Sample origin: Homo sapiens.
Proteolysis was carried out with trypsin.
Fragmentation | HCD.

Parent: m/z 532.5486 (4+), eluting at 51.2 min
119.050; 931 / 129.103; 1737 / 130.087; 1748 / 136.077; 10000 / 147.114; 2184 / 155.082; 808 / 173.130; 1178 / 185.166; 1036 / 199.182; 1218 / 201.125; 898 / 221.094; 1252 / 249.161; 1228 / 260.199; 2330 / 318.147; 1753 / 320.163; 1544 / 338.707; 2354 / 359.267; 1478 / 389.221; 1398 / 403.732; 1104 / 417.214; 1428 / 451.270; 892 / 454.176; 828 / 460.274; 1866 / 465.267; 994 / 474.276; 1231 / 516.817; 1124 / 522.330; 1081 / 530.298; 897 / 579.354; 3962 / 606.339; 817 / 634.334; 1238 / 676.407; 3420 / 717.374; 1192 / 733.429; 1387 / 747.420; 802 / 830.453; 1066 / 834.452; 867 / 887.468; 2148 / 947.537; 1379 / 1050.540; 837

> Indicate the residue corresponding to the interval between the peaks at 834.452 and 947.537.
The observed gap, 113.085, agrees with the residue mass of leucine or isoleucine (L/I), 113.084.

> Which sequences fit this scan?
DRKAYTVLLYGNGPGYVLK
Assignment confidence: 0.99

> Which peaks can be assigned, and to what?
129.103 y1-H2O, 130.087 y1-NH3, 136.077 imm. Y, 147.114 y1, 155.082 internal-GP, 173.130 internal-TV-CO, 201.125 internal-TV, 221.094 internal-YG, 260.199 y2, 318.147 internal-PGY, 320.163 internal-GYV, 338.707 y6++, 359.267 y3, 417.214 internal-PGYV, 465.267 b8-H2O++, 474.276 b8++, 522.330 y4, 530.298 internal-PGYVL, 579.354 y5, 606.339 a5, 634.334 b5, 676.407 y6, 717.374 b6-H2O, 733.429 y7, 747.420 y14++, 830.453 y8-NH3, 834.452 b7, 887.468 y9-NH3, 947.537 b8, 1050.540 y10-NH3

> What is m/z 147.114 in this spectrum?
At m/z 147.114: y1, corresponding to the last residue (K), charge 1+.

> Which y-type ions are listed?
y1, y2, y3, y4, y5, y6, y7 and y14.

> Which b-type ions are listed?
b5, b7 and b8.